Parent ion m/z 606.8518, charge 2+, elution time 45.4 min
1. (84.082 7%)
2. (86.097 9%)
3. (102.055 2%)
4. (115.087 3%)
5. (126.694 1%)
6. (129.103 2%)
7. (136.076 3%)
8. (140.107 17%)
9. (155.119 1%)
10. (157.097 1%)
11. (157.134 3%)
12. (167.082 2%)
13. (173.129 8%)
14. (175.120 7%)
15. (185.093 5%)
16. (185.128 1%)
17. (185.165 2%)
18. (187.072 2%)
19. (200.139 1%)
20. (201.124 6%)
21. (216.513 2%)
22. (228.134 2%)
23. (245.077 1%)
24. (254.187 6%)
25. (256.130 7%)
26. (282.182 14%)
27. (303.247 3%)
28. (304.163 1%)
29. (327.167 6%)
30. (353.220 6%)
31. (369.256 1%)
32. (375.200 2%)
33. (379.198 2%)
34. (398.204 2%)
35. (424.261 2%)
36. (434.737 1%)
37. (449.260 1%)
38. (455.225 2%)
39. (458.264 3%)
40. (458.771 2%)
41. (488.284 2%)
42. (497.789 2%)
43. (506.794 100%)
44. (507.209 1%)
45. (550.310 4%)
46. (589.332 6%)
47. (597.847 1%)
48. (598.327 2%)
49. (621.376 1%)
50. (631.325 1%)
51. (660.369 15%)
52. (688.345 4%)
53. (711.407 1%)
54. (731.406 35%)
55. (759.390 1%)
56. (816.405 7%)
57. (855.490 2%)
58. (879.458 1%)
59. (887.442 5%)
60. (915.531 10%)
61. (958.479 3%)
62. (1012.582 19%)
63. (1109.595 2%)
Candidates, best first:
1. LSPK(prop)AATLAER (probable)
Formula: C53H93N15O17; Error: +1.4 ppm; Bond coverage: 10 of 10; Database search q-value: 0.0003; Protein: Serpin H1 (SERPINH1, P50454); Protein positions: 36-46; Residues whose order the peaks leave open: none
Explained peaks: y1 = 175.120, y2 = 304.163, y3 = 375.200, y4 = 488.284, y5 = 589.332, y6 = 660.369, y7 = 731.406, y8 = 915.531, y8(2+) = 458.264, y9 = 1012.582, y9(2+) = 506.794, y10(2+) = 550.310, b2 = 201.124, y8-H2O(2+) = 449.260, y9-H2O(2+) = 497.789, a2 = 173.129, parent-H2O(2+) = 597.847, int SP-CO = 157.097, int LA-CO = 157.134, int SP-H2O = 167.082, int SP = 185.093, int LA = 185.128, int PK(prop)-CO = 254.187, int PK(prop) = 282.182, int PK(prop)A = 353.220, L/I immonium = 86.097, E immonium = 102.055

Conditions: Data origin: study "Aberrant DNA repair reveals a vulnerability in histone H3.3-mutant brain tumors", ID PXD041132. The sample was sourced from Homo sapiens. Conditions of this sample: strain: U2OS; material: cells (histone gel bands from total extract). Proteins were cut into peptides with trypsin. Peptides were fragmented with HCD and the spectra were recorded on Q Exactive HF.